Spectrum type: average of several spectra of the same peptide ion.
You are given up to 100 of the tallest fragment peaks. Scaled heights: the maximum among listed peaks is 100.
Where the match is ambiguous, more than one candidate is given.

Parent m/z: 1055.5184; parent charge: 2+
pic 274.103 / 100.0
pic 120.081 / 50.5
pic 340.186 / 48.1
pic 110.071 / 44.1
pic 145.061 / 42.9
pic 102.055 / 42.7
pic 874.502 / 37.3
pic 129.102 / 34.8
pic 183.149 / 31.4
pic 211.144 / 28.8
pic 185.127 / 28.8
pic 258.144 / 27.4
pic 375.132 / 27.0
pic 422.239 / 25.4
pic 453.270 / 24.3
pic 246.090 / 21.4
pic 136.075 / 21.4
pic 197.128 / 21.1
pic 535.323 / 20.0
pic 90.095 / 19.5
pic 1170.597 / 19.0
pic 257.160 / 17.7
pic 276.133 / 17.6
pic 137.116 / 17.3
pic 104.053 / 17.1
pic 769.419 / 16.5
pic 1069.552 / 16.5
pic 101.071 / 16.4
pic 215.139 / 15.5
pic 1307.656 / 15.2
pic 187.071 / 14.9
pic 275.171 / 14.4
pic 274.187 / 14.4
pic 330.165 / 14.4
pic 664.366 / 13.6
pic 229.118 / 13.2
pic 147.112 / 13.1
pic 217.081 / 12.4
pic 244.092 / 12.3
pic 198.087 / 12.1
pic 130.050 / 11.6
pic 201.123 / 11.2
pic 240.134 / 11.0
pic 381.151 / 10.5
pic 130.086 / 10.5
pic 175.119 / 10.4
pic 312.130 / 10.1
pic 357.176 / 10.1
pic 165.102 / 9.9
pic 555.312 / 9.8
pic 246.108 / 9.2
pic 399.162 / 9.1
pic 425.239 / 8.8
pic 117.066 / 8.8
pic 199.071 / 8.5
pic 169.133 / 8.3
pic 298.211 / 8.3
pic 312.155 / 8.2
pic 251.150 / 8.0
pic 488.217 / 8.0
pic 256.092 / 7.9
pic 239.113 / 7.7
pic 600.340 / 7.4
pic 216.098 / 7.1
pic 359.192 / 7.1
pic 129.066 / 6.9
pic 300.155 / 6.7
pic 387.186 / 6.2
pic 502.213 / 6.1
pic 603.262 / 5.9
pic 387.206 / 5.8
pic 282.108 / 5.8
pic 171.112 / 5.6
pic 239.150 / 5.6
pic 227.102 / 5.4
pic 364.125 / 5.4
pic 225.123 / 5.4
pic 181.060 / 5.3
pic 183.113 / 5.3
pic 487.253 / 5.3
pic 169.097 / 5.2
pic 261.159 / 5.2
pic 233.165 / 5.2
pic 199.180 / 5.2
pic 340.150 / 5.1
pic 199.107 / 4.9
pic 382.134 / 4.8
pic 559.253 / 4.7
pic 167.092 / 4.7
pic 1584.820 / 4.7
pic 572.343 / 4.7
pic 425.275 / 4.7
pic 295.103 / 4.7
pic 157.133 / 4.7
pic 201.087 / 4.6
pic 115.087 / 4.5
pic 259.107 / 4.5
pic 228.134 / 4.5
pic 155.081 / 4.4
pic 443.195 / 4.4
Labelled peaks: y1 +R(+10.01) = 185.127; y4 +QIE = 555.312; y9 = 1069.552; y10 +T = 1170.597; y11 +H = 1307.656; b2 +MN = 246.090; b3 +E = 375.132; b4 +L = 488.217; imm. Q = 101.071; imm. E = 102.055; imm. M = 104.053; imm. H = 110.071
ID: MNELMALHTGQSLEQIER(+10.01)
Confidence in the match: 0.90
Modified residues: a heavy SILAC label on R18; Chemical formula: C81[13C]6H146N22[15N]4O30S2; Matched intensity: 19%; Bonds covered: 8 of 17; From protein: ATP-dependent Clp protease proteolytic subunit (clpP, P0A6G7); Taxon: Escherichia coli; Stretches of unproven order: M1-N2, M5-L7, G10-E14, Q15-E17

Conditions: Sample source (organism): Escherichia coli. These are HCD spectra.